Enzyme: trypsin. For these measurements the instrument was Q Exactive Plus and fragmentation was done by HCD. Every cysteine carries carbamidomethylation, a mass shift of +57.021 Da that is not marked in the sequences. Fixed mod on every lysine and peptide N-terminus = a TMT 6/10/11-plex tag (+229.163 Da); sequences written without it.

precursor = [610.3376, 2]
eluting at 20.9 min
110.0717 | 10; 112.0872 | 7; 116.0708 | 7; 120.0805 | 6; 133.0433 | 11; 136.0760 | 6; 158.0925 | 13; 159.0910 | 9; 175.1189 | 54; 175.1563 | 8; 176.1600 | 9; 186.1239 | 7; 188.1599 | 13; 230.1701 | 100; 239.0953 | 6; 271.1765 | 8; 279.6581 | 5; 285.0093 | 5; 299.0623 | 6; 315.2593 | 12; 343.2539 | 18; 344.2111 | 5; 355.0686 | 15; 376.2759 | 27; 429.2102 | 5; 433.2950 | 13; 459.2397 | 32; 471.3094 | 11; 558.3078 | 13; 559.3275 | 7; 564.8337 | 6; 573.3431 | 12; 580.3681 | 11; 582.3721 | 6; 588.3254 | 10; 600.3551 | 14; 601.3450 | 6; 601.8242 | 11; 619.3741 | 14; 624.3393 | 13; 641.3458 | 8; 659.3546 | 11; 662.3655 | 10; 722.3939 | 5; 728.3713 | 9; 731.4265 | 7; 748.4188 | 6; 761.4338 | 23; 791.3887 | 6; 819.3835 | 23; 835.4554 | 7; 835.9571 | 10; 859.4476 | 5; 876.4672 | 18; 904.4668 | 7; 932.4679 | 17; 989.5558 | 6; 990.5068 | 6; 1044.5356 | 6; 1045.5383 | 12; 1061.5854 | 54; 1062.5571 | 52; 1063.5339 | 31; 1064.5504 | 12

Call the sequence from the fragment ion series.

The neutral mass of the precursor (m/z 610.3376, 2+) is 1218.661 Da.

We read the y series from the C-terminus, starting from water plus a proton (19.018):
y1 175.1189: +156.1011 = R
y 662.3655: +487.2466 = unidentified residues
y 761.4338: +99.0683 = V
y 876.4672: +115.0334 = D
From the last y ion to the intact peptide (MH+): 343.20 = N with the terminal +229.16

Series: b; read from: N-terminus; start: a proton (1.007):
b1 344.2111: +343.2038 = N with the terminal +229.16
b2 459.2397: +115.0286 = D
b3 558.3078: +99.0681 = V
b4 659.3546: +101.0468 = T
b5 819.3835: +160.0289 = C(+57.02)
b6 932.4679: +113.0844 = L/I
MH+ - H2O - last b ion: 269.19 = tentatively L/I + R, order unknown

From b 932.4679, y 175.1189 and the neutral mass: 113.09 = L/I

The spectrum is assigned to NDVTCLLR, calculated mass 1218.659 Da. Note that the steps do not separate L from I.

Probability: 99%
Interpreted peaks: 175.1189 [y1], 662.3655 [y5], 761.4338 [y6], 876.4672 [y7], 344.2111 [b1], 459.2397 [b2], 558.3078 [b3], 659.3546 [b4], 819.3835 [b5], 932.4679 [b6], 158.0925 [y1-NH3], 271.1765 [y2-NH3], 641.3458 [b4-H2O], 791.3887 [a5], 601.8242 [prec-NH3²⁺], 112.0872 [imm. R-NH3], 133.0433 [imm. C(cam)], 230.1701 [tag ion]